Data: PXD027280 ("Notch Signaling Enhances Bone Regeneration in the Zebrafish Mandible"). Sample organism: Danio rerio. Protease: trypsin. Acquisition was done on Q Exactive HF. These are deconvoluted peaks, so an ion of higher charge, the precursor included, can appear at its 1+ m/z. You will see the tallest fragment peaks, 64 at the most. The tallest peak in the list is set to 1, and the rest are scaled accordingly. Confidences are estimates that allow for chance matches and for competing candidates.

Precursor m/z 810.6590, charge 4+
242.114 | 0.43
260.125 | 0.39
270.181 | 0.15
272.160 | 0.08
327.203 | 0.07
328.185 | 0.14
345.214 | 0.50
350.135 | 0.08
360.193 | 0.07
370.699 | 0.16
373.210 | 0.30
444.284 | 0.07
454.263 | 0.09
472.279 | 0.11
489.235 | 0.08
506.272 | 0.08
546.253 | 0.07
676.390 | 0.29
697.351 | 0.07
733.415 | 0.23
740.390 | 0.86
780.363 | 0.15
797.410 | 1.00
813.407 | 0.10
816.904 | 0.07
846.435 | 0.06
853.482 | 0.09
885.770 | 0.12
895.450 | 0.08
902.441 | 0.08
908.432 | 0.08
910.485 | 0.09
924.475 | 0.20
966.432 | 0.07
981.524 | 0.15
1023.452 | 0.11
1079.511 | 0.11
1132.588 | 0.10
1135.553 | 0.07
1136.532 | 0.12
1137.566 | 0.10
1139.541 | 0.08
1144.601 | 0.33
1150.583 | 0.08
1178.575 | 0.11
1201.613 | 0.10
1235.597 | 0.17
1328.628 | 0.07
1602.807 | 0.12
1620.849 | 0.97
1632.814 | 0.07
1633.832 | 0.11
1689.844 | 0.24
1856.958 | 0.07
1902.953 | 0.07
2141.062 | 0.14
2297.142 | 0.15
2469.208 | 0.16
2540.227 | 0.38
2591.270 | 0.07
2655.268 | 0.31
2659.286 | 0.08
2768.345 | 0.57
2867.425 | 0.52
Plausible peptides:
1. TTGIVLDAGDGVTHNVPVYEGYALPH(+57.02)AIM(+15.99)R (45%)
Precursor neutral mass: 3238.607 Da
Explained peaks:
- y4, 506.272
- y6, 797.410
- y7, 910.485
- y8, 981.524
- y9, 1144.601
- y10, 1201.613
- y14, 1689.844
- y16, 1902.953
- y18, 2141.062
- y20, 2297.142
- y22, 2469.208
- y24, 2655.268
- y24^3+, 885.770
- y25, 2768.345
- y26, 2867.425
- b3, 260.125
- b4, 373.210
- b5, 472.279
- b25, 2540.227
- y6-64, 733.415
- y24-64, 2591.270
- b3-18, 242.114
- b5-18, 454.263
- a4, 345.214
- a5, 444.284
- int. GIV, 270.181
- int. TGI, 272.160
- int. VLD, 328.185
- int. YEG, 350.135
- int. PVY, 360.193
- int. PVYE, 489.235
- int. PVYEG, 546.253